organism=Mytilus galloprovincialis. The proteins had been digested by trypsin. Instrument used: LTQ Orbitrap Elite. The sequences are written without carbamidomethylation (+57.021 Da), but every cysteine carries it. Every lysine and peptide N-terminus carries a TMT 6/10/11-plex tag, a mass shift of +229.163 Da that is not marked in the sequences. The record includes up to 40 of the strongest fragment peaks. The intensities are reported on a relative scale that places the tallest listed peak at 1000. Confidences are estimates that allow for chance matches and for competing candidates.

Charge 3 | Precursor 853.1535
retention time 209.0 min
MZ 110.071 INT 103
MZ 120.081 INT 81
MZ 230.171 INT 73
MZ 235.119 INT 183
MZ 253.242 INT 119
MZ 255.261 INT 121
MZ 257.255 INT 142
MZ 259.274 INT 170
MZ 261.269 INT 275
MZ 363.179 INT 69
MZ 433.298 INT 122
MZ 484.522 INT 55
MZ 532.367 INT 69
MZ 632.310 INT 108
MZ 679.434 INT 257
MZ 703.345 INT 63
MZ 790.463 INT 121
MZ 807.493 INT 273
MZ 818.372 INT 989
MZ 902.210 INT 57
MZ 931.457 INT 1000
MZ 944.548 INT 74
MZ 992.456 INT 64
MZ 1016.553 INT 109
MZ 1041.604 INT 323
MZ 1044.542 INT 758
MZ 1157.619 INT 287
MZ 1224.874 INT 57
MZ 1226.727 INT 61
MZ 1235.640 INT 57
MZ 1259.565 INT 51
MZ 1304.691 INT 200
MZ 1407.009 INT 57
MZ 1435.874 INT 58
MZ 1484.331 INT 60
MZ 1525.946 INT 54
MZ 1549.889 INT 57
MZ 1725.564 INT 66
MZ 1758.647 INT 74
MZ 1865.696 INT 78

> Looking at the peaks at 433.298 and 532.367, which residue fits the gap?
They sit 99.069 apart, and that matches valine (V) (residue mass 99.068).

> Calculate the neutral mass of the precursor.
2556.439 Da; that is (m/z − 1.00728) times 3.

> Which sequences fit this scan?
  ASEDADILIFVLPHQFVGK (99%)

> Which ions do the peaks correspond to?
433.298 [y2] | 532.367 [y3] | 679.434 [y4] | 807.493 [y5] | 944.548 [y6] | 1041.604 [y7] | 632.310 [b4] | 703.345 [b5] | 818.372 [b6] | 931.457 [b7] | 1044.542 [b8] | 1157.619 [b9] | 1304.691 [b10] | 790.463 [y5-17] | 1016.553 [a8] | 235.119 [int. PH] | 363.179 [int. PHQ] | 110.071 [imm. H] | 120.081 [imm. F] | 230.171 [intact tag]

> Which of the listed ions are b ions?
b4, b5, b6, b7, b8, b9 and b10.

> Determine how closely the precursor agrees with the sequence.
The computed m/z is 853.1525; the error is therefore +1.1 ppm.

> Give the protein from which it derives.
Glycerol-3-phosphate dehydrogenase [NAD(+)] (MGAL_10B089656, A0A8B6H6J5), residues 83 to 101.

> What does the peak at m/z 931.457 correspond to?
Ion b7 is the peak at m/z 931.457: the first 7 residues (ASEDADI), charge 1+.